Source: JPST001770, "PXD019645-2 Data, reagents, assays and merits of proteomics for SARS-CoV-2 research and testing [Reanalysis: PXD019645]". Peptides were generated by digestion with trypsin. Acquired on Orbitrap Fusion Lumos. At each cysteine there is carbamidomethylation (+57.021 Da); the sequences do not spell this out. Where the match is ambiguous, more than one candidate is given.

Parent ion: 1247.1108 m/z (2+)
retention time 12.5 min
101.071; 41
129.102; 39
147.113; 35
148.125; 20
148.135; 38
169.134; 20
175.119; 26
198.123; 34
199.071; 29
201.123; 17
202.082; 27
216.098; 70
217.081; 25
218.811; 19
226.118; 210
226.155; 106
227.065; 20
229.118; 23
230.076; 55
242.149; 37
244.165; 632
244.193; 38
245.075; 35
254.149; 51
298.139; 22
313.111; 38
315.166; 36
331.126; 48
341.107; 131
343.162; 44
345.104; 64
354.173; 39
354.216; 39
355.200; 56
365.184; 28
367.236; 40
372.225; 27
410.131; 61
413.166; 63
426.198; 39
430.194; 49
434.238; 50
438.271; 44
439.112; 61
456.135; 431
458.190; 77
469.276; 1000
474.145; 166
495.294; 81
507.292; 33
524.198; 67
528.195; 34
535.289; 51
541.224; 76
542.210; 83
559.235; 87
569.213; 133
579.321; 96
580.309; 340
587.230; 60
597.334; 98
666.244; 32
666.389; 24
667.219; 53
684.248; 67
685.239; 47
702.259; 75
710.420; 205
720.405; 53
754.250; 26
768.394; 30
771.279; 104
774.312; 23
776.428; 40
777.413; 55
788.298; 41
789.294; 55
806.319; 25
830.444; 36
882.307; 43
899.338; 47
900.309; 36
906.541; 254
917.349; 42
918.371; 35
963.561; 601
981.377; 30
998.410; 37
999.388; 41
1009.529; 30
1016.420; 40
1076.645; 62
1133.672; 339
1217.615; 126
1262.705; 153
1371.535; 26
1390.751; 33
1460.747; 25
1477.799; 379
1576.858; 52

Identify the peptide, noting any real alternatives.
EDNDLDSQVSQEGLGPVLQPQPK [99%]

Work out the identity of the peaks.
101.071 imm Q, 129.102 y1-H2O, 147.113 y1, 198.123 internal QP-CO, 201.123 internal DL-CO, 202.082 internal DN-CO, 216.098 internal SQ, 217.081 a2, 226.118 internal QP, 226.155 y2-H2O, 227.065 b2-H2O, 229.118 internal DL, 230.076 internal DN, 242.149 internal LQ, 244.165 y2, 245.075 b2, 254.149 internal GPV, 315.166 internal SQV, 331.126 a3, 341.107 b3-H2O, 343.162 internal NDL, 345.104 internal DND, 354.216 y3-H2O, 355.200 y3-NH3, 367.236 internal LGPV, 372.225 y3, 430.194 internal DSQV, 438.271 internal PVLQ, 456.135 b4-H2O, 458.190 internal DNDL, 469.276 y4, 474.145 b4, 559.235 a5, 569.213 b5-H2O, 580.309 y5-NH3, 587.230 b5, 597.334 y5, 684.248 b6-H2O, 685.239 b6-NH3, 702.259 b6, 710.420 y6, 771.279 b7-H2O, 789.294 b7, 899.338 b8-H2O, 900.309 b8-NH3, 906.541 y8, 917.349 b8, 963.561 y9, 998.410 b9-H2O, 999.388 b9-NH3, 1016.420 b9, 1076.645 y10, 1133.672 y11, 1262.705 y12, 1390.751 y13, 1477.799 y14, 1576.858 y15

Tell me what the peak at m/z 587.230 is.
What appears at m/z 587.230 is b5, namely the first 5 residues (EDNDL), charge 1+.

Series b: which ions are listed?
b2, b4, b5, b6, b7, b8 and b9.

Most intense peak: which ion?
The ion at m/z 469.276 is y4, corresponding to the last 4 residues (PQPK), charge 1+.

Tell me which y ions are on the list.
y1, y2, y3, y4, y5, y6, y8, y9, y10, y11, y12, y13, y14 and y15.